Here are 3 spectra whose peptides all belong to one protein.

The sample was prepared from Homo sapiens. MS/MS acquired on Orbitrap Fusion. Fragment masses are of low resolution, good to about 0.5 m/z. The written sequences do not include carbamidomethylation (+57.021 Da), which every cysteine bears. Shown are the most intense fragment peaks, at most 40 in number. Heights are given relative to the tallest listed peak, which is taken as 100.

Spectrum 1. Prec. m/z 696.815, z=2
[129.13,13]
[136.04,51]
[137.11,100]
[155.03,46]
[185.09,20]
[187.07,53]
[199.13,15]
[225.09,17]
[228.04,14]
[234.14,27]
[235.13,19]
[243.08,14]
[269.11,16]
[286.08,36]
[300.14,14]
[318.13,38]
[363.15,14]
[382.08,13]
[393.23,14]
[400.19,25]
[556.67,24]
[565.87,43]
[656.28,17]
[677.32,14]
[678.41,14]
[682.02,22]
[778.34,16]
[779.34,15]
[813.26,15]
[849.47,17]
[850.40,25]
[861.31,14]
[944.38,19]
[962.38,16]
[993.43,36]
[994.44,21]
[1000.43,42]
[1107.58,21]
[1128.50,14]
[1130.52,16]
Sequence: MMHSNMETLYK(+8) (confidence 0.99)
Labelled peaks: imm(Y) (136.04); y1-H2O (137.11); y1 (155.03); y2-H2O (300.14); y2 (318.13); b3-H2O (382.08); b3 (400.19); y9(2+) (565.87); b7 (861.31); b8-H2O (944.38); b8 (962.38); y8 (993.43); y8 M+1 (994.44); y9 (1130.52)

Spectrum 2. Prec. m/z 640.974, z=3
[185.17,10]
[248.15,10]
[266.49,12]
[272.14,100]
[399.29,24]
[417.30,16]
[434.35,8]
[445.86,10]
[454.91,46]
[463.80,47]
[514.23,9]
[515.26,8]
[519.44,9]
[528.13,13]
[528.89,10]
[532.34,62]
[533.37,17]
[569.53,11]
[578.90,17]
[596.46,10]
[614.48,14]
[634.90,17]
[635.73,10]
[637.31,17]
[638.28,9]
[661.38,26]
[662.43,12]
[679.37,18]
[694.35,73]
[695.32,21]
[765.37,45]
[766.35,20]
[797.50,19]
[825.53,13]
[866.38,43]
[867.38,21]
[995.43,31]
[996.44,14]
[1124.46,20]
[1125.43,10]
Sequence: R(+10)LHDEK(+8)EETAGSYDSR(+10) (confidence 0.99)
Labelled peaks: y1 (185.17); y2 (272.14); b3-H2O or b6(2+) (399.29); b3 (417.30); b7(2+) (463.80); b4-H2O (514.23); b8-H2O(2+) (519.44); b4 (532.34); b4 M+1 (533.37); b9(2+) (578.90); b10(2+) (614.48); y5 (637.31); y5 M+1 (638.28); b5 (661.38); b5 M+1 (662.43); y6 (694.35); y7 (765.37); y7 M+1 (766.35); b6 (797.50); b14(2+) (825.53); y8 (866.38); y8 M+1 (867.38); y9 (995.43); y9 M+1 (996.44); y10 (1124.46); y10 M+1 (1125.43)

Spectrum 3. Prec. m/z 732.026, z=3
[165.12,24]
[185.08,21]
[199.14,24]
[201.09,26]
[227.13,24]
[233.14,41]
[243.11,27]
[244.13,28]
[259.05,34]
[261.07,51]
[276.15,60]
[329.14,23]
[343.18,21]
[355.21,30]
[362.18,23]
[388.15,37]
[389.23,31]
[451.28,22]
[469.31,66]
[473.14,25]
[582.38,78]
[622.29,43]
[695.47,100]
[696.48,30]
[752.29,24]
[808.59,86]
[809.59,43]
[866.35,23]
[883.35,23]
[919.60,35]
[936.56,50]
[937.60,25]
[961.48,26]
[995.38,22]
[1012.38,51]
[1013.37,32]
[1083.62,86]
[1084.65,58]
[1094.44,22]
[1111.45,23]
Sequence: MEMDDFNEVFQILLNTVK(+8) (confidence 0.99)
Labelled peaks: a2 (233.14); b2-H2O (243.11); b2 (261.07); y3 (355.21); y4-H2O (451.28); y4 (469.31); y5 (582.38); b5 (622.29); y6 (695.47); y6 M+1 (696.48); b6-NH3 (752.29); y7 (808.59); y7 M+1 (809.59); b7-NH3 (866.35); b7 (883.35); y8-NH3 (919.60); y8 (936.56); y8 M+1 (937.60); b8-NH3 (995.38); b8 (1012.38); b8 M+1 (1013.37); y9 (1083.62); y9 M+1 (1084.65); b9-NH3 (1094.44); b9 (1111.45)

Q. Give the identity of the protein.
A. Protein diaphanous homolog 1 (DIAPH1, O60610).

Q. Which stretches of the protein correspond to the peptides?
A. RLHDEKEETAGSYDSR (197-212), MEMDDFNEVFQILLNTVK (385-402), MMHSNMETLYK (1106-1116).

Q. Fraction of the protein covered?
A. Coverage 4% (45/1272 residues).